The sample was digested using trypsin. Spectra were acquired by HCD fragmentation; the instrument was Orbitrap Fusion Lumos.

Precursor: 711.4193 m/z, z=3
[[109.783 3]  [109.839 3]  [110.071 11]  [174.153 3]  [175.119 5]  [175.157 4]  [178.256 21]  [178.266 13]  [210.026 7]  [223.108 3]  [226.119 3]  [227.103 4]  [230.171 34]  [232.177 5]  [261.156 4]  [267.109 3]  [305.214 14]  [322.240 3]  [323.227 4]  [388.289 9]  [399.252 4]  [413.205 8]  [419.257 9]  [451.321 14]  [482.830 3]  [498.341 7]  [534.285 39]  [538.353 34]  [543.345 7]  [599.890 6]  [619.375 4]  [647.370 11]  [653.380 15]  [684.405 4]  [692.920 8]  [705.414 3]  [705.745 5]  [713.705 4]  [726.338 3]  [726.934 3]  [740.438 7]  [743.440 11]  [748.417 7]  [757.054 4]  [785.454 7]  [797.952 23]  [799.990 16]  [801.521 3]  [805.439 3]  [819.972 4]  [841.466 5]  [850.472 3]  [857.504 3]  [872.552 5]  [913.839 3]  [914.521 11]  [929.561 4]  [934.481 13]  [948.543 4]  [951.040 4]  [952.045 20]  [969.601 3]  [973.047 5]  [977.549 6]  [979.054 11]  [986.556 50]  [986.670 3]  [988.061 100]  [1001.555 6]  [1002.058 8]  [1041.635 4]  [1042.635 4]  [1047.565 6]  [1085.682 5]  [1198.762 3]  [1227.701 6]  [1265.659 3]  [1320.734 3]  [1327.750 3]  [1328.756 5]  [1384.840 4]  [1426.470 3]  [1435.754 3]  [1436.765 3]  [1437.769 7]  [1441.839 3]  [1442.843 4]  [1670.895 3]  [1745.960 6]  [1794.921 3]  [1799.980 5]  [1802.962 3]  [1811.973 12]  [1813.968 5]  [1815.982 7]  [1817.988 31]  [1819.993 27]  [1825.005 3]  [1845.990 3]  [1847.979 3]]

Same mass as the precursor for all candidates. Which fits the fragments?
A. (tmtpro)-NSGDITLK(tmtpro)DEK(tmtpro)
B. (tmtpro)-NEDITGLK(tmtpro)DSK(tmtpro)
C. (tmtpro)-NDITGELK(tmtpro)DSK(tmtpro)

Candidate C.

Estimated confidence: very strong
Explained peaks: 451.321 -> y1, 538.353 -> y2, 653.380 -> y3, 1085.682 -> y4, 543.345 -> y4^2+, 1198.762 -> y5, 599.890 -> y5^2+, 1384.840 -> y7, 692.920 -> y7^2+, 743.440 -> y8^2+, 799.990 -> y9^2+, 857.504 -> y10^2+, 419.257 -> b1, 534.285 -> b2, 647.370 -> b3, 748.417 -> b4, 805.439 -> b5, 934.481 -> b6, 1047.565 -> b7, 740.438 -> b8^2+, 797.952 -> b9^2+, 841.466 -> b10^2+, 684.405 -> y7-NH3^2+, 619.375 -> a3, 705.414 -> p-H2O^3+, 705.745 -> p-NH3^3+, 305.214 -> intact tag